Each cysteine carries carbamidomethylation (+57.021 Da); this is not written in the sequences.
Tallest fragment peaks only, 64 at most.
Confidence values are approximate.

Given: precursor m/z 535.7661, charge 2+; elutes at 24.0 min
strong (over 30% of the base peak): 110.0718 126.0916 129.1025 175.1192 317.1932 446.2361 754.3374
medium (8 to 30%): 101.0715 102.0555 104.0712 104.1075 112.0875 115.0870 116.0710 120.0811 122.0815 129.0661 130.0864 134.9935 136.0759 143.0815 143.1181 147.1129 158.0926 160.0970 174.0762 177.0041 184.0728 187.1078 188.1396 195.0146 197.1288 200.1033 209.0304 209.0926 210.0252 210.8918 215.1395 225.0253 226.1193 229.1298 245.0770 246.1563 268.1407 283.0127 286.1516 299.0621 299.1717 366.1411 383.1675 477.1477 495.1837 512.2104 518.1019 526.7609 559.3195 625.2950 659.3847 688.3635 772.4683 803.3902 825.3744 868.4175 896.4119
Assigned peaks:
imm(Q) 101.07
imm(E) 102.06
imm(R-NH3) 112.09
y1-NH3 158.09
y1 175.12
y2-NH3 229.13
y2 246.16
b2 268.14
y3 317.19
b3-NH3 366.14
b3 383.17
y4 446.24
b4-NH3 495.18
b4 512.21
precursor-H2O(2+) 526.76
y5 559.32
b5 625.30
y6 688.36
b6 754.34
y7 803.39
b7 825.37
a8 868.42
b8 896.41
First choice: (pyro)-QRDEIEAAR
ID confidence: 0.99
Modifications: cyclisation to pyroglutamate on the N-terminus; Chemical formula: C43H71N15O17; Intensity explained: 42%; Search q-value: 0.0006; Residues whose order the peaks leave open: Q1-R2

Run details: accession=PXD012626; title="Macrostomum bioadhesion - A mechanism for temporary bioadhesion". The sample was prepared from Macrostomum lignano. Footprint, tail tissue or PNA pull-down proteins reduced (DTT), alkylated (iodoacetamide), digested with trypsin, chymotrypsin, V8, LysC or LysN, ZipTip C18 cleanup; nano-HPLC C18 column coupled to Q Exactive. The sample: strain: DV1. Protease used: trypsin. These are HCD spectra acquired on Q Exactive.